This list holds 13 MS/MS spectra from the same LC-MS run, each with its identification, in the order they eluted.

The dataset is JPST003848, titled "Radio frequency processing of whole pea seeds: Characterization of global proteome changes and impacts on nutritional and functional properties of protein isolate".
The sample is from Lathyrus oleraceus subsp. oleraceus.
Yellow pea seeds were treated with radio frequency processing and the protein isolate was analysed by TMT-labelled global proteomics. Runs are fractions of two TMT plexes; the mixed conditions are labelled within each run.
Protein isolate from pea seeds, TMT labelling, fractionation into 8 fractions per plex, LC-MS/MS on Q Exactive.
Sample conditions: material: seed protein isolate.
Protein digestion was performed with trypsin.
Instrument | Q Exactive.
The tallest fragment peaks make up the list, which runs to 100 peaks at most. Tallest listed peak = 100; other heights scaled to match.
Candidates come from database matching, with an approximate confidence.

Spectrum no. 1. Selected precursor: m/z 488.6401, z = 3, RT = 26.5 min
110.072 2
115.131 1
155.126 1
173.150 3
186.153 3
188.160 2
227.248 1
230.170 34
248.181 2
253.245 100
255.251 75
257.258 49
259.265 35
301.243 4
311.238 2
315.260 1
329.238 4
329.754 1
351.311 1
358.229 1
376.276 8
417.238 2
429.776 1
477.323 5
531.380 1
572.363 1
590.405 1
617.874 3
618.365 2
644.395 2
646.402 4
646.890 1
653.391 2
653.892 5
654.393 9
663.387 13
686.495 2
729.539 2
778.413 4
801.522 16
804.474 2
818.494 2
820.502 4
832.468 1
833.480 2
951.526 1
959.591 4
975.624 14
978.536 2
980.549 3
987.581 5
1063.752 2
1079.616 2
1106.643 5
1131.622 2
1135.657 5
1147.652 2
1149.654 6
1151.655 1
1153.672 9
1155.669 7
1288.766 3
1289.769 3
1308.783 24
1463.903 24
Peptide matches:
* [+229.1629]-VK[+229.1629]DGETK[+229.1629] [0.90]
PTMs: a TMT 6/10/11-plex tag on the N-terminus, a TMT 6/10/11-plex tag on K2 and a TMT 6/10/11-plex tag on K7; Calculated mass: 1462.8964 Da; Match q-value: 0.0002; Observed mass: 1462.898 Da
Marked peaks:
m/z 376.276: y1
m/z 477.323: y2
m/z 663.387: y4
m/z 778.413: y5
m/z 329.238: b1
m/z 686.495: b2
m/z 801.522: b3
m/z 429.776: b4++
m/z 987.581: b5
m/z 301.243: a1
m/z 959.591: a5
m/z 1463.903: prec
m/z 230.170: intact tag

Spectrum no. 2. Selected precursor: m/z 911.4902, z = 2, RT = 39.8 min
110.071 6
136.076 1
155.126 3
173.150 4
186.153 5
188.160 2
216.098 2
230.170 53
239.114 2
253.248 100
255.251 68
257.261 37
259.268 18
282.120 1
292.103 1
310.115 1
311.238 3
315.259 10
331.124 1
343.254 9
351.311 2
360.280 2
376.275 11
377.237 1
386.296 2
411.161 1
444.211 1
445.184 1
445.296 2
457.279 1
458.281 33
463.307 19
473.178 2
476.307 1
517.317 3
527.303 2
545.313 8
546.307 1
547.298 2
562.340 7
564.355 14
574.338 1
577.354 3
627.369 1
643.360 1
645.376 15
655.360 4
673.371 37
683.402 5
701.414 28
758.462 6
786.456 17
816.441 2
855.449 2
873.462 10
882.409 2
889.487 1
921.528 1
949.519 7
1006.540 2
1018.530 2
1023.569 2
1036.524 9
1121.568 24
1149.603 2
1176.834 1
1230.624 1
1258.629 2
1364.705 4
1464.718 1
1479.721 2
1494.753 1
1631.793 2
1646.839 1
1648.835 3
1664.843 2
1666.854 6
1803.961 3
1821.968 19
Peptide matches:
* [+229.1629]-LDSQIYGDHTSK[+229.1629] [0.99]
PTMs: a TMT 6/10/11-plex tag on the N-terminus and a TMT 6/10/11-plex tag on K12; Calculated mass: 1820.9674 Da; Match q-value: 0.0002; Observed mass: 1820.966 Da
Marked peaks:
m/z 376.275: y1
m/z 463.307: y2
m/z 564.355: y3
m/z 701.414: y4
m/z 816.441: y5
m/z 873.462: y6
m/z 1036.524: y7
m/z 1149.603: y8
m/z 1364.705: y10
m/z 1479.721: y11
m/z 343.254: b1
m/z 458.281: b2
m/z 545.313: b3
m/z 673.371: b4
m/z 786.456: b5
m/z 949.519: b6
m/z 1006.540: b7
m/z 1121.568: b8
m/z 1258.629: b9
m/z 445.296: y2-H2O
m/z 683.402: y4-H2O
m/z 855.449: y6-H2O
m/z 527.303: b3-H2O
m/z 655.360: b4-H2O
m/z 315.259: a1
m/z 517.317: a3
m/z 645.376: a4
m/z 758.462: a5
m/z 921.528: a6
m/z 1230.624: a9
m/z 1821.968: prec
m/z 216.098: int SQ
m/z 239.114: int HT
m/z 310.115: int GDH
m/z 331.124: int DSQ
m/z 411.161: int GDHT
m/z 444.211: int DSQI
m/z 473.178: int YGDH
m/z 110.071: imm. H
m/z 136.076: imm. Y
m/z 230.170: intact tag

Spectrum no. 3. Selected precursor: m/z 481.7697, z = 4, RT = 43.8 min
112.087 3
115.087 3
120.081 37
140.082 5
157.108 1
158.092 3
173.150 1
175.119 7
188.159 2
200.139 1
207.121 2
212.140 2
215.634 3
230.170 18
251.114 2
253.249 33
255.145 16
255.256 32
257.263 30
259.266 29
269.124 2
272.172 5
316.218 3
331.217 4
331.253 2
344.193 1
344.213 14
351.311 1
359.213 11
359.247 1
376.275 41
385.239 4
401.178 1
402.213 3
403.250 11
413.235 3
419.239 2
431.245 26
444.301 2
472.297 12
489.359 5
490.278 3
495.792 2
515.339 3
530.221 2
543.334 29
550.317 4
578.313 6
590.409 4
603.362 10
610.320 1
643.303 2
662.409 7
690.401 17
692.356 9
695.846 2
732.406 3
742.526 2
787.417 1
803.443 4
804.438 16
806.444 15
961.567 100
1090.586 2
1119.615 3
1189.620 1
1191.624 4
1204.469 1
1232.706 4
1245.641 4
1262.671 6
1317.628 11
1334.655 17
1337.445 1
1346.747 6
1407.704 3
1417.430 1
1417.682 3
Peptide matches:
* [+229.1629]-NSFNLEREDTIK[+229.1629] [0.99]
PTMs: a TMT 6/10/11-plex tag on the N-terminus and a TMT 6/10/11-plex tag on K12; Calculated mass: 1923.0467 Da; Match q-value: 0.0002; Protein match: Cupin type-1 domain-containing protein (KIW84_055587, A0A9D4WZ10); Observed mass: 1923.050 Da
Marked peaks:
m/z 376.275: y1
m/z 489.359: y2
m/z 590.409: y3
m/z 495.792: y6++
m/z 1119.615: y7
m/z 1232.706: y8
m/z 1346.747: y9
m/z 344.213: b1
m/z 431.245: b2
m/z 578.313: b3
m/z 692.356: b4
m/z 1090.586: b7
m/z 610.320: b8++
m/z 1334.655: b9
m/z 359.247: y1-NH3
m/z 413.235: b2-H2O
m/z 1317.628: b9-NH3
m/z 1417.682: b10-H2O
m/z 316.218: a1
m/z 403.250: a2
m/z 550.317: a3
m/z 401.178: int RED
m/z 530.221: int ERED
m/z 112.087: imm. R-NH3
m/z 120.081: imm. F
m/z 230.170: intact tag

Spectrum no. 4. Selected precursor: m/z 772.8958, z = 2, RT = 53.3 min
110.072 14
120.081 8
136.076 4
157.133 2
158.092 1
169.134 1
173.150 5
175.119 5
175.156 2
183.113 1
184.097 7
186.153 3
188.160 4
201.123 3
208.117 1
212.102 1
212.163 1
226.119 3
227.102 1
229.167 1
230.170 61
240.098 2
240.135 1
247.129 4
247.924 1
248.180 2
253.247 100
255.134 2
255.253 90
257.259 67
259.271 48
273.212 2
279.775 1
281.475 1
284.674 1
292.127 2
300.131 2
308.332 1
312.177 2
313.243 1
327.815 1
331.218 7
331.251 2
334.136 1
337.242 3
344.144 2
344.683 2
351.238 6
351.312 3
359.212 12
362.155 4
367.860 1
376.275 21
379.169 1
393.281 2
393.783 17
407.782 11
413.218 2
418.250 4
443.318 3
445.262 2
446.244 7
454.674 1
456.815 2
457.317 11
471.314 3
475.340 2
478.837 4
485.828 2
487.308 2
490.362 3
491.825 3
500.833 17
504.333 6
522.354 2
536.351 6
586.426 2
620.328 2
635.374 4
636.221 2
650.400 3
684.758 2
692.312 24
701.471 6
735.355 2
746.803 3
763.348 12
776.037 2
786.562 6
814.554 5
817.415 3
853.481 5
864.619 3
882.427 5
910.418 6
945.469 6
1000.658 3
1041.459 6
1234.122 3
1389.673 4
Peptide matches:
* [+229.1629]-ESMDAFMQK[+229.1629] [0.99]
PTMs: a TMT 6/10/11-plex tag on the N-terminus and a TMT 6/10/11-plex tag on K9; Calculated mass: 1543.7780 Da; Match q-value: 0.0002; Observed mass: 1543.777 Da
Marked peaks:
m/z 376.275: y1
m/z 504.333: y2
m/z 635.374: y3
m/z 853.481: y5
m/z 359.212: b1
m/z 446.244: b2
m/z 692.312: b4
m/z 763.348: b5
m/z 910.418: b6
m/z 1041.459: b7
m/z 487.308: y2-NH3
m/z 331.218: a1
m/z 418.250: a2
m/z 735.355: a5
m/z 882.427: a6
m/z 120.081: imm. F
m/z 230.170: intact tag

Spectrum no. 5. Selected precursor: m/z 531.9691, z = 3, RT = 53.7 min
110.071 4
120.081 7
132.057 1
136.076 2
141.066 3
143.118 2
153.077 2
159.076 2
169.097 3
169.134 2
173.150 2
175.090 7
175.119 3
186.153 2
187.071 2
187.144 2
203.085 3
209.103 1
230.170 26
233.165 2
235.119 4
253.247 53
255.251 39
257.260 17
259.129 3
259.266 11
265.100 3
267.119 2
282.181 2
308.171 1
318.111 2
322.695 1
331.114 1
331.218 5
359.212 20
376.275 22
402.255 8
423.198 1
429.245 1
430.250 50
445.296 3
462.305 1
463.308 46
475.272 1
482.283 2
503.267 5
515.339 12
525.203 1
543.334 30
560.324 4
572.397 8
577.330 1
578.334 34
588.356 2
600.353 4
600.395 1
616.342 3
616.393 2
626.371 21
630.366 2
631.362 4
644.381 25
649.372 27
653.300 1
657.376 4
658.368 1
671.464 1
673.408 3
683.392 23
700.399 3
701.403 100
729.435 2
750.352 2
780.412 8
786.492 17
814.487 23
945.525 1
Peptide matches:
* [+229.1629]-EAITGIMADSK[+229.1629] [0.99]
PTMs: a TMT 6/10/11-plex tag on the N-terminus and a TMT 6/10/11-plex tag on K11; Calculated mass: 1592.8849 Da; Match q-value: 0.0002; Protein match: Ribosomal protein (KIW84_057210, A0A9D5AKQ6); Observed mass: 1592.885 Da
Marked peaks:
m/z 376.275: y1
m/z 463.308: y2
m/z 578.334: y3
m/z 649.372: y4
m/z 780.412: y5
m/z 359.212: b1
m/z 430.250: b2
m/z 543.334: b3
m/z 644.381: b4
m/z 701.403: b5
m/z 814.487: b6
m/z 945.525: b7
m/z 445.296: y2-H2O
m/z 560.324: y3-H2O
m/z 631.362: y4-H2O
m/z 626.371: b4-H2O
m/z 683.392: b5-H2O
m/z 331.218: a1
m/z 402.255: a2
m/z 515.339: a3
m/z 673.408: a5
m/z 786.492: a6
m/z 141.066: int TG-H2O
m/z 159.076: int TG
m/z 175.090: int MA-CO
m/z 187.071: int AD
m/z 203.085: int MA
m/z 318.111: int MAD
m/z 230.170: intact tag

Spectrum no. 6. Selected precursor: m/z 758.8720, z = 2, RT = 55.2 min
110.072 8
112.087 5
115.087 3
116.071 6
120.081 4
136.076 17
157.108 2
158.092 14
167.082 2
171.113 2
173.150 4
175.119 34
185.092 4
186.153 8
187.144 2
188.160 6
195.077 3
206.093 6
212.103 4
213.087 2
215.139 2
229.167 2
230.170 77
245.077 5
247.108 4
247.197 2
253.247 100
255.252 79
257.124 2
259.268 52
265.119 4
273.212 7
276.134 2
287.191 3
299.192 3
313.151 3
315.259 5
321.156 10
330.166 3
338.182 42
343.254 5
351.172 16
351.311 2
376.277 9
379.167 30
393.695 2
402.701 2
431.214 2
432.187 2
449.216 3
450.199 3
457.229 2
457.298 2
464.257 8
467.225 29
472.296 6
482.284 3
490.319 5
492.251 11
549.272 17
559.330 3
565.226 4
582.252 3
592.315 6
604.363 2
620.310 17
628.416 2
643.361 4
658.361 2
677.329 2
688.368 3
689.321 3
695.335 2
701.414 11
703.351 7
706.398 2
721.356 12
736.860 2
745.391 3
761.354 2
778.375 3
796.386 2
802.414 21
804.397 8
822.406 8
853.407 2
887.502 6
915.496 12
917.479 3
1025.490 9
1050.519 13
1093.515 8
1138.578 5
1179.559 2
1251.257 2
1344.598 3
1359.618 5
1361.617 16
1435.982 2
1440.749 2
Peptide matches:
* [+229.1629]-C[+45.9877]IGATTLDEYR [0.90]
Observed mass: 1515.729 Da
Marked peaks:
m/z 175.119: y1
m/z 338.182: y2
m/z 467.225: y3
m/z 582.252: y4
m/z 695.335: y5
m/z 796.386: y6
m/z 449.216: y7++
m/z 1025.490: y9
m/z 1138.578: y10
m/z 379.167: b1
m/z 492.251: b2
m/z 549.272: b3
m/z 620.310: b4
m/z 721.356: b5
m/z 822.406: b6
m/z 1050.519: b8
m/z 1179.559: b9
m/z 157.108: y1-H2O
m/z 158.092: y1-NH3
m/z 321.156: y2-NH3
m/z 450.199: y3-NH3
m/z 565.226: y4-NH3
m/z 677.329: y5-H2O
m/z 778.375: y6-H2O
m/z 703.351: b5-H2O
m/z 804.397: b6-H2O
m/z 917.479: b7-H2O
m/z 351.172: a1
m/z 464.257: a2
m/z 592.315: a4
m/z 330.166: int TLD
m/z 431.214: int TTLD
m/z 112.087: imm. R-NH3
m/z 136.076: imm. Y
m/z 230.170: intact tag

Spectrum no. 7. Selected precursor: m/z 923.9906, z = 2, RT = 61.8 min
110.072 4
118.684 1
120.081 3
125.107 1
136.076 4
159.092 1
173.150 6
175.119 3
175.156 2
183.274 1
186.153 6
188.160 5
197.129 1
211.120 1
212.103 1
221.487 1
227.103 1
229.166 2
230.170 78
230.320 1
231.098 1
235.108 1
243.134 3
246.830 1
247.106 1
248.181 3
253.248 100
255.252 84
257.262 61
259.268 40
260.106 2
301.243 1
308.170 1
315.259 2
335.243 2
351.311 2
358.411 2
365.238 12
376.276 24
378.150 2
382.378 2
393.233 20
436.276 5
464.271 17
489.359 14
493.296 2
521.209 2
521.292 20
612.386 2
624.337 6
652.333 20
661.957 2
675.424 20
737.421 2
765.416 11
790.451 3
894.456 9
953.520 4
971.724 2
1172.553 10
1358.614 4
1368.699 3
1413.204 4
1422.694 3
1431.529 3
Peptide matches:
* [+229.1629]-YAGMLEYDGELK[+229.1629] [0.99]
PTMs: a TMT 6/10/11-plex tag on the N-terminus and a TMT 6/10/11-plex tag on K12; Calculated mass: 1845.9588 Da; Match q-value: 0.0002; Protein match: 2,3-bisphosphoglycerate-independent phosphoglycerate mutase (KIW84_033850, A0A9D5B3P8); Observed mass: 1845.967 Da
Marked peaks:
m/z 376.276: y1
m/z 489.359: y2
m/z 675.424: y4
m/z 790.451: y5
m/z 953.520: y6
m/z 393.233: b1
m/z 464.271: b2
m/z 521.292: b3
m/z 652.333: b4
m/z 765.416: b5
m/z 894.456: b6
m/z 1172.553: b8
m/z 1358.614: b10
m/z 365.238: a1
m/z 436.276: a2
m/z 493.296: a3
m/z 624.337: a4
m/z 737.421: a5
m/z 260.106: int AGM
m/z 136.076: imm. Y
m/z 230.170: intact tag

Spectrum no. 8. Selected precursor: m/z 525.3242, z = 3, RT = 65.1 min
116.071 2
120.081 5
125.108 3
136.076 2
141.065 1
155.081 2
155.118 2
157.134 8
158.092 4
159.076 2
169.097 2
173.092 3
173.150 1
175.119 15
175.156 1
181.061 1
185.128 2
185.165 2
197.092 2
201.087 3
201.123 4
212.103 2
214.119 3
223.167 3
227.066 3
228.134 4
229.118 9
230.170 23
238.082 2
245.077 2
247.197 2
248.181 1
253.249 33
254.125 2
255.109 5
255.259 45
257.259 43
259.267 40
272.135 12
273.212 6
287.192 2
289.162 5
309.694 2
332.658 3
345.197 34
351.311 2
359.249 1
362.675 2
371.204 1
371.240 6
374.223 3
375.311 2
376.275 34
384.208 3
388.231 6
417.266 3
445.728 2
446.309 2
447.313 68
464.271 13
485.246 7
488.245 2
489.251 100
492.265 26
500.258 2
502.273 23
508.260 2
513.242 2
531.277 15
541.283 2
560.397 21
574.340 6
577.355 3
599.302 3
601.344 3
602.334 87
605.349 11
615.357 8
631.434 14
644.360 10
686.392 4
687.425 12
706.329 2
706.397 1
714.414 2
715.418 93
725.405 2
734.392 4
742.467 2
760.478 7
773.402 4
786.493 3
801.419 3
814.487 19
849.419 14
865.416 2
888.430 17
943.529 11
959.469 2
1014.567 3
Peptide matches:
* [+229.1629]-GSDILVEAIAK[+229.1629] [0.99]
PTMs: a TMT 6/10/11-plex tag on the N-terminus and a TMT 6/10/11-plex tag on K11; Calculated mass: 1572.9493 Da; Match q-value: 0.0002; Observed mass: 1572.951 Da
Marked peaks:
m/z 376.275: y1
m/z 447.313: y2
m/z 560.397: y3
m/z 631.434: y4
m/z 760.478: y5
m/z 287.192: b1
m/z 374.223: b2
m/z 489.251: b3
m/z 602.334: b4
m/z 715.418: b5
m/z 814.487: b6
m/z 943.529: b7
m/z 1014.567: b8
m/z 359.249: y1-NH3
m/z 742.467: y5-H2O
m/z 574.340: a4
m/z 687.425: a5
m/z 786.493: a6
m/z 157.134: int AI-CO
m/z 173.092: int EA-CO
m/z 185.128: int AI
m/z 201.087: int EA
m/z 201.123: int DI-CO
m/z 229.118: int DI
m/z 230.170: intact tag

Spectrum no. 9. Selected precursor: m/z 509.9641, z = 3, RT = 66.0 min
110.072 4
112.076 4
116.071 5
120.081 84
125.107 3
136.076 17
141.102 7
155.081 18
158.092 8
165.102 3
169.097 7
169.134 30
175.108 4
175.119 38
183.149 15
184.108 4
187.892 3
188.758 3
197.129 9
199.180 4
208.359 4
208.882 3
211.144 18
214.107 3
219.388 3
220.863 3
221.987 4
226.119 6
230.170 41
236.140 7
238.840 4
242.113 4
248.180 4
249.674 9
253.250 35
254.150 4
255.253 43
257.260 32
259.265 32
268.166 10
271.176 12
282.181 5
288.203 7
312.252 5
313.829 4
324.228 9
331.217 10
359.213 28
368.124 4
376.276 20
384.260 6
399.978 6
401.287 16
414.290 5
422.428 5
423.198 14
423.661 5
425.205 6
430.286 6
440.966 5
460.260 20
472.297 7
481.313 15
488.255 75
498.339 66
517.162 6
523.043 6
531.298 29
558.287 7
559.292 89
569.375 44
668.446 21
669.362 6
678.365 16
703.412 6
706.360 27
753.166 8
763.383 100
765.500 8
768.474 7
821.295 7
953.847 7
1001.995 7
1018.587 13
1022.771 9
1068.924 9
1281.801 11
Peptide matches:
* [+229.1629]-EEAFGPVAPLLR [0.99]
PTMs: a TMT 6/10/11-plex tag on the N-terminus; Calculated mass: 1526.8660 Da; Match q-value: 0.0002; Protein match: Succinate-semialdehyde dehydrogenase (KIW84_010327, A0A9D4YJN2); Observed mass: 1526.870 Da
Marked peaks:
m/z 175.119: y1
m/z 288.203: y2
m/z 401.287: y3
m/z 498.339: y4
m/z 249.674: y4++
m/z 569.375: y5
m/z 668.446: y6
m/z 765.500: y7
m/z 359.213: b1
m/z 488.255: b2
m/z 559.292: b3
m/z 706.360: b4
m/z 763.383: b5
m/z 158.092: y1-NH3
m/z 271.176: y2-NH3
m/z 384.260: y3-NH3
m/z 481.313: y4-NH3
m/z 331.217: a1
m/z 460.260: a2
m/z 531.298: a3
m/z 678.365: a4
m/z 141.102: int AP-CO
m/z 155.081: int GP
m/z 169.097: int AP
m/z 169.134: int PV-CO
m/z 183.149: int PL-CO
m/z 197.129: int PV
m/z 211.144: int PL
m/z 254.150: int GPV
m/z 268.166: int PVA
m/z 282.181: int APL
m/z 324.228: int PLL
m/z 120.081: imm. F
m/z 230.170: intact tag

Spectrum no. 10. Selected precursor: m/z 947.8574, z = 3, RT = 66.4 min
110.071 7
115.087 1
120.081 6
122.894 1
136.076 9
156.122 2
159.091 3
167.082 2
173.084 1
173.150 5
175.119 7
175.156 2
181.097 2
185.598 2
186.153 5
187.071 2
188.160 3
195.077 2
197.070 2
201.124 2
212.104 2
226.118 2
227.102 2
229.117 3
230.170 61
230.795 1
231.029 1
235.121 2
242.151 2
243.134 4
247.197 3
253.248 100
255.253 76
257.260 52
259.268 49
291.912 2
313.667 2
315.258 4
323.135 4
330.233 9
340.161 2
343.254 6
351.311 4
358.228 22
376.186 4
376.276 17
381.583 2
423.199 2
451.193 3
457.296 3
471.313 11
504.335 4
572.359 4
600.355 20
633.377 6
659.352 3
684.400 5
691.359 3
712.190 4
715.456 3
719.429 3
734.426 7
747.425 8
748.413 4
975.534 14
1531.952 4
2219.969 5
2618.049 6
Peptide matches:
* [+229.1629]-QLEFIDIQEEYVK[+229.1629]DEQK[+229.1629] [0.99]
PTMs: a TMT 6/10/11-plex tag on the N-terminus, a TMT 6/10/11-plex tag on K13 and a TMT 6/10/11-plex tag on K17; Calculated mass: 2840.5416 Da; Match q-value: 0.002; Observed mass: 2840.550 Da
Marked peaks:
m/z 376.276: y1
m/z 504.335: y2
m/z 633.377: y3
m/z 684.400: y7++
m/z 358.228: b1
m/z 471.313: b2
m/z 600.355: b3
m/z 747.425: b4
m/z 975.534: b6
m/z 330.233: a1
m/z 572.359: a3
m/z 719.429: a4
m/z 376.186: int FID
m/z 120.081: imm. F
m/z 136.076: imm. Y
m/z 230.170: intact tag

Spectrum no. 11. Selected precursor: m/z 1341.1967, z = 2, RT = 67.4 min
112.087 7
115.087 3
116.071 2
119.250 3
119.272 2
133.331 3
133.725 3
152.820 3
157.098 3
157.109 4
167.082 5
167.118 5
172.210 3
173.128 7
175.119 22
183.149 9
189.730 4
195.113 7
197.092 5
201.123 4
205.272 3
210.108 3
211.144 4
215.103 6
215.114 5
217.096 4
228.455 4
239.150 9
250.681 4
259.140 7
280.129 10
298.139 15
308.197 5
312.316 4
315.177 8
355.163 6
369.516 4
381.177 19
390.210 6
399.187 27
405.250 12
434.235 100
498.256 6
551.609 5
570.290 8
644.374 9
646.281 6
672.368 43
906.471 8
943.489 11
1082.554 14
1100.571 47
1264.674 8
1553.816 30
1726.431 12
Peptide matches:
* [+42.0106]-ATTTVRPPPLTSTSEPPPLFDGTTR [0.90]
PTMs: acetylation on the N-terminus; Calculated mass: 2680.3708 Da; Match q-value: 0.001; Observed mass: 2680.379 Da
Marked peaks:
m/z 175.119: y1
m/z 434.235: y4
m/z 906.471: y8
m/z 1100.571: y10
m/z 215.103: b2
m/z 672.368: b6
m/z 1264.674: b12
m/z 157.109: y1-H2O
m/z 259.140: y2-NH3
m/z 1082.554: y10-H2O
m/z 197.092: b2-H2O
m/z 298.139: b3-H2O
m/z 399.187: b4-H2O
m/z 498.256: b5-H2O
m/z 644.374: a6
m/z 167.118: int PP-CO
m/z 173.128: int TV-CO
m/z 183.149: int PL-CO
m/z 195.113: int PP
m/z 201.123: int TV
m/z 211.144: int PL
m/z 308.197: int PPL
m/z 405.250: int PPPL
m/z 570.290: int PPLFD
m/z 112.087: imm. R-NH3

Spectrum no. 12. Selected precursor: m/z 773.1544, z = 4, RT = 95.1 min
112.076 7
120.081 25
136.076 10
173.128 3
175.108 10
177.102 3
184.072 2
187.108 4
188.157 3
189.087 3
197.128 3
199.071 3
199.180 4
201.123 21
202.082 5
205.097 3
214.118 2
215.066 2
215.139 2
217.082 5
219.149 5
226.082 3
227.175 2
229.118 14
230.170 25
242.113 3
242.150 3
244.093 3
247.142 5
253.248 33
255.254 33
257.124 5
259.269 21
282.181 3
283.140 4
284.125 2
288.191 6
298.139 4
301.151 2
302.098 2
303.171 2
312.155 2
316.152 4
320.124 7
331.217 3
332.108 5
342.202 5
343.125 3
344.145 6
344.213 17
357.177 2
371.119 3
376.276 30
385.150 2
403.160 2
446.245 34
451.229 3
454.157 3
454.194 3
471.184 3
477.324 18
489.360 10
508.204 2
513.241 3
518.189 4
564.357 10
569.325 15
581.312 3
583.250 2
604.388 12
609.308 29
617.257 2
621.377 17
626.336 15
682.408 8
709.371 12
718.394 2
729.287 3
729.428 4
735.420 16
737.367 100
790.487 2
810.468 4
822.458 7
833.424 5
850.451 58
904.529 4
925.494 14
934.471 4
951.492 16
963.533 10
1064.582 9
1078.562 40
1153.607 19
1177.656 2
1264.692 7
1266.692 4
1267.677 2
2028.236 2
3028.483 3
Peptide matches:
* [+229.1629]-TDYQLIDISEDGFVSLLTDNGSTK[+229.1629] [0.99]
PTMs: a TMT 6/10/11-plex tag on the N-terminus and a TMT 6/10/11-plex tag on K24; Calculated mass: 3088.5858 Da; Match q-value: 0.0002; Protein match: Eukaryotic translation initiation factor 5A (KIW84_040257, A0A9D4X4R1); Observed mass: 3088.588 Da
Marked peaks:
m/z 376.276: y1
m/z 477.324: y2
m/z 564.357: y3
m/z 621.377: y4
m/z 735.420: y5
m/z 951.492: y7
m/z 1064.582: y8
m/z 1177.656: y9
m/z 1264.692: y10
m/z 331.217: b1
m/z 446.245: b2
m/z 609.308: b3
m/z 737.367: b4
m/z 850.451: b5
m/z 963.533: b6
m/z 1078.562: b7
m/z 718.394: y5-NH3
m/z 934.471: y7-NH3
m/z 833.424: b5-NH3
m/z 581.312: a3
m/z 709.371: a4
m/z 822.458: a5
m/z 173.128: int IS-CO
m/z 177.102: int GF-CO
m/z 187.108: int VS
m/z 189.087: int ST
m/z 197.128: int LT-H2O
m/z 199.071: int SE-H2O
m/z 199.180: int LI-CO
m/z 201.123: int IS
m/z 205.097: int GF
m/z 215.139: int LT
m/z 217.082: int SE
m/z 219.149: int FV-CO
m/z 227.175: int LI
m/z 229.118: int ID
m/z 242.150: int QL
m/z 247.142: int FV
m/z 298.139: int DIS-H2O
m/z 302.098: int EDG
m/z 316.152: int DIS
m/z 320.124: int DGF
m/z 332.108: int SED
m/z 342.202: int LID
m/z 120.081: imm. F
m/z 136.076: imm. Y
m/z 230.170: intact tag

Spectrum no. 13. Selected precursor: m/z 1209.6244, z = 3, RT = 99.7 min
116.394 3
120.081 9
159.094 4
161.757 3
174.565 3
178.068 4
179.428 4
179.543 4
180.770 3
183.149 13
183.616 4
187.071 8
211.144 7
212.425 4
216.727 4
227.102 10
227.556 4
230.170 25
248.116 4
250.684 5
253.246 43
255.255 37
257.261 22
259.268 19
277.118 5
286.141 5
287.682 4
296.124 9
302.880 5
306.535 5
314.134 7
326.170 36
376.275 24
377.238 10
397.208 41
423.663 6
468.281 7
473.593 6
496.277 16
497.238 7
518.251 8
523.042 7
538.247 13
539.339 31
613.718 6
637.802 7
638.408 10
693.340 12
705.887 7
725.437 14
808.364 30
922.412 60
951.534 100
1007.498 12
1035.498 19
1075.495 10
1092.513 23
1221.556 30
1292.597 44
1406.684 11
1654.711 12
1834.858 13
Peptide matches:
* [+229.1629]-FSNDDNLGEAIIPLDAVFEEGSLPESVYK[+229.1629] [0.90]
PTMs: a TMT 6/10/11-plex tag on the N-terminus and a TMT 6/10/11-plex tag on K29; Calculated mass: 3625.8445 Da; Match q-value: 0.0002; Protein match: C2 domain-containing protein (KIW84_045160, A0A9D4XN44); Observed mass: 3625.851 Da
Marked peaks:
m/z 376.275: y1
m/z 539.339: y2
m/z 638.408: y3
m/z 725.437: y4
m/z 951.534: y6
m/z 377.238: b1
m/z 693.340: b4
m/z 808.364: b5
m/z 922.412: b6
m/z 1035.498: b7
m/z 1092.513: b8
m/z 1221.556: b9
m/z 1292.597: b10
m/z 1075.495: b8-NH3
m/z 1007.498: a7
m/z 183.149: int IP-CO
m/z 187.071: int GE
m/z 211.144: int IP
m/z 227.102: int PE
m/z 277.118: int FE
m/z 286.141: int DAV
m/z 296.124: int PES-H2O
m/z 314.134: int PES
m/z 326.170: int PLD
m/z 397.208: int PLDA
m/z 496.277: int PLDAV
m/z 120.081: imm. F
m/z 230.170: intact tag